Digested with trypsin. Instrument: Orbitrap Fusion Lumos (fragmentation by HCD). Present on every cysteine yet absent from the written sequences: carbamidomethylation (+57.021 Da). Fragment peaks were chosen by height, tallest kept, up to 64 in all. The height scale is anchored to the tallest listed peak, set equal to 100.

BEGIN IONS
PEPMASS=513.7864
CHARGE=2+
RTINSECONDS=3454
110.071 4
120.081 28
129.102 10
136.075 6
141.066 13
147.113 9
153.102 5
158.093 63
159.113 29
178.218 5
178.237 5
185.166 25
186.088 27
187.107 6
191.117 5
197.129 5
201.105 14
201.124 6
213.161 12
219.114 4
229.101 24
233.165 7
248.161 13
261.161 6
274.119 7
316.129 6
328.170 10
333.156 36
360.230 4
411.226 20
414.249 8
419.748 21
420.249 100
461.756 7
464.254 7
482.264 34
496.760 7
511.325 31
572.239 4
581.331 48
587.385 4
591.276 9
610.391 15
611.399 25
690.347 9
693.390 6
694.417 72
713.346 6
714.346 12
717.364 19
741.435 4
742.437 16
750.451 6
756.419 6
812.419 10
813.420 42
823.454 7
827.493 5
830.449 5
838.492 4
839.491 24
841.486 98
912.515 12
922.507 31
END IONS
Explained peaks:
147.113  y1
248.161  y2
411.226  y3
482.264  y4
581.331  y5
694.417  y6
841.486  y7
912.515  y8
186.088  b2
333.156  b3
129.102  y1-H2O
464.254  y4-H2O
316.129  b3-NH3
158.093  a2
185.166  internal LV-CO
191.117  internal AF-CO
213.161  internal LV
219.114  internal AF
233.165  internal FL-CO
261.161  internal FL
360.230  internal FLV
120.081  imm. F
136.075  imm. Y
Peptide call: NAFLVAYTK
Probability correct: 0.99
Mods: none | Calculated mass: 1025.5546 Da | Mass error: +3.6 ppm | Bond coverage: 8 of 8 | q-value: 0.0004 | Observed mass: 1025.558 Da | Order taken from the database: none